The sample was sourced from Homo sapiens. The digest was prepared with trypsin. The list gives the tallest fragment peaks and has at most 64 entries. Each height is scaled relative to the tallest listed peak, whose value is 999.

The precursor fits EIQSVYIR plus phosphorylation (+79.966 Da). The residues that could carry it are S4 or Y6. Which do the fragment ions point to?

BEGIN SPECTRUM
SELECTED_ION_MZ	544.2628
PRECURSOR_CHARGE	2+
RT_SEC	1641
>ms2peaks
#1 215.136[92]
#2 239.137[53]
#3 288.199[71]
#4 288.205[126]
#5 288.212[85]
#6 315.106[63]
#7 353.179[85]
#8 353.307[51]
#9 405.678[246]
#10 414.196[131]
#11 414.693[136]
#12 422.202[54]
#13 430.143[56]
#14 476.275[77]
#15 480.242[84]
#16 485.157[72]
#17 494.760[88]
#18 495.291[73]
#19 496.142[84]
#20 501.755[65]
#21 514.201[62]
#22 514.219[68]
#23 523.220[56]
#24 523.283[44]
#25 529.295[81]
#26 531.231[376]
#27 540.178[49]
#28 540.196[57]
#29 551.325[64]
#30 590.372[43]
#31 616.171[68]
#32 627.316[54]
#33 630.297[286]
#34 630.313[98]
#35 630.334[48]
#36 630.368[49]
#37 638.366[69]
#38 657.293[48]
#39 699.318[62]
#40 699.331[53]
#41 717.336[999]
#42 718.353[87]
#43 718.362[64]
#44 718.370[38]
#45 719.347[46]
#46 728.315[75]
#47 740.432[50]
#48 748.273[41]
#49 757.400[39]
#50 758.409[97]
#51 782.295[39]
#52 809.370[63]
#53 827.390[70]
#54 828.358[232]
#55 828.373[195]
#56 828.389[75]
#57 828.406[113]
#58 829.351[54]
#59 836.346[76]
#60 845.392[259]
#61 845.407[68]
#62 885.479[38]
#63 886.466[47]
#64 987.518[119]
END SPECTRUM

EIQSVY[Phospho]IR, modified at Y6. Ion evidence (y3 at 531.231 and y4 at 630.297) fits Y6, not S4.

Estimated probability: 0.99
Ion assignments:
215.136,a2
288.205,y2
353.179,b3-H2O
414.196,y6-H2O++
414.693,y6-NH3++
514.201,y3-NH3
531.231,y3
630.297,y4
699.318,y5-H2O
717.336,y5
827.390,y6-H2O
828.358,y6-NH3
828.389,y6-H2O isotope
845.392,y6